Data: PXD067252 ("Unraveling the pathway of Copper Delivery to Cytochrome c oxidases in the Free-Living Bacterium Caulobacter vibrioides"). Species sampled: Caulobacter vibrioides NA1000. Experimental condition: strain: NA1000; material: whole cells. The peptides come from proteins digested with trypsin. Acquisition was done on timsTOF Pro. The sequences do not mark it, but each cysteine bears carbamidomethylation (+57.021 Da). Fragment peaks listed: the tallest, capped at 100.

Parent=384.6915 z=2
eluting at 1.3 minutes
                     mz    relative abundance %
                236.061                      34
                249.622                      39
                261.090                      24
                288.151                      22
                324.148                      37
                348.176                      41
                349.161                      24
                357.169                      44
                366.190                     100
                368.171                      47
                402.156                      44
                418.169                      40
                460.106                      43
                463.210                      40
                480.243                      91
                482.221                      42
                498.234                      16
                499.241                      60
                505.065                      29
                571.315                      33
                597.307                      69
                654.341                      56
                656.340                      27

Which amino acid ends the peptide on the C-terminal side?
The residue is arginine (R).

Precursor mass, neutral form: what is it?
Mass (neutral) 767.368 Da, computed as (m/z − 1.00728) × 2.

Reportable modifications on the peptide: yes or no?
Negative.

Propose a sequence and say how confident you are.
NGVDHAR
Confidence: 90%

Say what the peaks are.
249.622: y4++
366.190: y3-NH3
498.234: y4
597.307: y5
654.341: y6

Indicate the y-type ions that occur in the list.
y4, y5 and y6.

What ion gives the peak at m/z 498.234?
The signal at m/z 498.234 corresponds to y4, namely the last 4 residues (DHAR), charge 1+.

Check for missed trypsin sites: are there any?
No, none.